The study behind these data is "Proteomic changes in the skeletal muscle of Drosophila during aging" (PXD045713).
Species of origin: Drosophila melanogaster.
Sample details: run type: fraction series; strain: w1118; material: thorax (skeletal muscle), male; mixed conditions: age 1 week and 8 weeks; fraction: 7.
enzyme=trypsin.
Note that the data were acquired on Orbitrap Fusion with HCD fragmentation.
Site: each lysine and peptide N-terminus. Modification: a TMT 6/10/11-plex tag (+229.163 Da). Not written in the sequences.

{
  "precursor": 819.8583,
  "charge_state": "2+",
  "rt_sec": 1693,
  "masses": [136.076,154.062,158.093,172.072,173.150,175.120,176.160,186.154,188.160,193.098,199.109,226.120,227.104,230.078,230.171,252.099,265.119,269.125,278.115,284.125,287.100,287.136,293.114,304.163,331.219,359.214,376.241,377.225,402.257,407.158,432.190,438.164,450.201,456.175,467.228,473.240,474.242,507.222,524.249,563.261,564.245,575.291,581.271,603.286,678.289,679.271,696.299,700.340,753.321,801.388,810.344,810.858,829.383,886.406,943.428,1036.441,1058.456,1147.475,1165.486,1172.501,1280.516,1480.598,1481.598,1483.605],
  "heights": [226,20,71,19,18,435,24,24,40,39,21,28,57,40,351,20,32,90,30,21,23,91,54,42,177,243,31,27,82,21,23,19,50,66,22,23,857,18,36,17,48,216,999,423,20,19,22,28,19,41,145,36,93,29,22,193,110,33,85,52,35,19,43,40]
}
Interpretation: EDEPEGGDGGYER
Confidence: 99%
Mass error: +0.8 ppm; Explained intensity: 90%; Backbone bonds with an ion: 12 of 12; Source protein: Stretchin-Mlck, isoform R (Strn-Mlck, A1ZA73); Residues: 944-956
Marked peaks: 136.076: imm. Y, 158.093: y1-NH3+, 175.120: y1+, 199.109: internal EP-CO, 227.104: internal EP, 230.078: internal GGD, 230.171: cleaved tag, 265.119: internal YE-CO, 278.115: internal GGY, 284.125: internal PEG, 287.100: internal GGDG, 287.136: y2-NH3+, 293.114: internal YE, 304.163: y2+, 331.219: a1+, 359.214: b1+, 407.158: internal GGYE, 450.201: y3-NH3+, 456.175: internal PEGGD, 467.228: y3+, 474.242: b2+, 507.222: y4-NH3+, 524.249: y4+, 563.261: y5-H2O+, 564.245: y5-NH3+, 575.291: a3+, 581.271: y5+, 603.286: b3+, 678.289: y6-H2O+, 679.271: y6-NH3+, 696.299: y6+, 700.340: b4+, 753.321: y7+, 801.388: a5+, 810.344: y8+, 810.858: precursor-H2O++, 829.383: b5+, 886.406: b6+, 943.428: b7+, 1036.441: y10+, 1058.456: b8+, 1147.475: y11-H2O+, 1165.486: y11+, 1172.501: b10+, 1280.516: y12+